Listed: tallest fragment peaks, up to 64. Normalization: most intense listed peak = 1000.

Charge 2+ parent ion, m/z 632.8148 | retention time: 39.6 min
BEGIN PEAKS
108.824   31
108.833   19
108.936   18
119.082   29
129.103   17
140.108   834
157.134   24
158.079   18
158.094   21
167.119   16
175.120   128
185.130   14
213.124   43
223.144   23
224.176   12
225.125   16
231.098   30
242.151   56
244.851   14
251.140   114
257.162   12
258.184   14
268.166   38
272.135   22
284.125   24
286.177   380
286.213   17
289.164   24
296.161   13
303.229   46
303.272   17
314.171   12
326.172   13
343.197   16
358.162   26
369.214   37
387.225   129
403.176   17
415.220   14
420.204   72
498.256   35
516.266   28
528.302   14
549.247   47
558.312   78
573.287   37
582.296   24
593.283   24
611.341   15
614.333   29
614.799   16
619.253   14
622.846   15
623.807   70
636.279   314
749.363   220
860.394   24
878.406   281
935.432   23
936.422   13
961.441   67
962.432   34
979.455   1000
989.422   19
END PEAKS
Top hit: TK(+56.03)TEISEMNR
P(correct): 90%
Theoretical neutral mass: 1263.6129 Da | Backbone bonds with an ion: 9 of 9 | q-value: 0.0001 | Precursor neutral mass: 1263.615 Da | Order not shown by the fragments: none
Ions assigned: 979.455 (y8), 286.177 (b2), 636.279 (y5), 878.406 (y7), 749.363 (y6), 387.225 (b3), 175.120 (y1), 420.204 (y3), 623.807 (p-H2O++), 961.441 (y8-H2O), 549.247 (y4), 268.166 (b2-H2O), 369.214 (b3-H2O), 573.287 (y9-H2O++), 498.256 (b4-H2O), 962.432 (y8-NH3), 231.098 (internal-TE), 516.266 (b4), 582.296 (y9++), 860.394 (y7-H2O), 289.164 (y2), 272.135 (y2-NH3), 158.094 (y1-NH3), 403.176 (y3-NH3), 611.341 (b5-H2O), 258.184 (a2), 528.302 (internal-K(+56.03)TEI), 415.220 (internal-K(+56.03)TE), 619.253 (y5-NH3)

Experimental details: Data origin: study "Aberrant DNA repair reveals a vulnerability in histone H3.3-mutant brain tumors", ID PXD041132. Organism of origin: Homo sapiens. Enzymatic digestion was performed using trypsin. MS instrument: Q Exactive HF | fragmentation: HCD.